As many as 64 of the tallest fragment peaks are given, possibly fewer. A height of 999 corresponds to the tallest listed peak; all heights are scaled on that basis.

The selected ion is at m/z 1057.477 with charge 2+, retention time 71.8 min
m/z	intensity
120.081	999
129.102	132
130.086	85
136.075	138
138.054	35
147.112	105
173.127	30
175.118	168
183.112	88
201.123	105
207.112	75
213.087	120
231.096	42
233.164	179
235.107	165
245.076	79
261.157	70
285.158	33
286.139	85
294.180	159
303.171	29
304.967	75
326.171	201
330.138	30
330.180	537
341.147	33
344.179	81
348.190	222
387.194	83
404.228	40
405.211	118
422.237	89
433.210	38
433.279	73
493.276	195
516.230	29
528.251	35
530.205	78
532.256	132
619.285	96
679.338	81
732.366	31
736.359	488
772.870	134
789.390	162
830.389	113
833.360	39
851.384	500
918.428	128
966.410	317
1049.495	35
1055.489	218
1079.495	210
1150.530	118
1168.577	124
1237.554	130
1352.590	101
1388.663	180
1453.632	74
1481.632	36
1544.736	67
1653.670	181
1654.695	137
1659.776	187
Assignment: ISFLGDEDSALDN[+0.9840]GGEAQFK (confident, 99%)
Modified residues: deamidation on N13 | Share of listed intensity explained: 65% | Backbone bonds with an ion: 16 of 19 | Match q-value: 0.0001 | Protein: Myotubularin-related protein 12 (Mtmr12, Q80TA6) | Order not shown by the fragments: I1-S2, G5-D6, G15-E16
Fragment matches: 120.08 -> immonium F | 330.18 -> b3-H2O | 851.38 -> y8 | 736.36 -> y7 | 966.41 -> y9 | 348.19 -> b3 | 1079.50 -> y10 | 493.28 -> y4 | 1653.67 -> y16 | 233.16 -> FL-CO internal | 235.11 -> SF internal | 294.18 -> y2 | 129.10 -> y1-H2O | 1237.55 -> y12 | 1150.53 -> y11 | 405.21 -> y3-NH3 | 201.12 -> b2 | 147.11 -> y1 | 1352.59 -> y13 | 619.29 -> y12++ | 422.24 -> y3 | 183.11 -> b2-H2O | 130.09 -> y1-NH3 | 286.14 -> LGD internal | 679.34 -> y6 | 245.08 -> DE internal | 207.11 -> SF-CO internal | 261.16 -> FL internal | 404.23 -> y3-H2O | 1481.63 -> y14 | 173.13 -> a2

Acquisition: This sample is of Mus musculus origin. Sample details: material: male germ cells; fraction: fraction 1. Proteolysis was carried out with trypsin. Acquired on Q Exactive HF with HCD.